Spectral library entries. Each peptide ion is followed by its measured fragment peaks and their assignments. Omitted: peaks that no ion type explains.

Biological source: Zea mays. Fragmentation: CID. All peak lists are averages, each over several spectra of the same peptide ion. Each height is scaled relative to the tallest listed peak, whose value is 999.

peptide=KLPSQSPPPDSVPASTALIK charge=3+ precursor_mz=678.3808
* 400.741   274 y8^2
* 541.291   50 int PASTAL
* 554.320   45 b5
* 558.780   108 b11-18^2
* 567.784   134 b11^2
* 608.312   102 b12-18^2
* 617.317   88 b12^2
* 623.340   50 b6-18
* 632.387   79 y6
* 641.351   132 b6
* 648.353   40 y13^2
* 696.881   82 y14^2
* 703.424   85 y7
* 738.404   56 b7
* 800.475   999 y8
* 835.455   38 b8
* 896.463   30 y18^2
* 986.576   27 y10
* 1047.532   33 b10
* 1101.599   26 y11
* 1116.554   79 b11-18
* 1134.566   108 b11
* 1198.649   45 y12
* 1233.632   136 b12
Estimated probability: 99%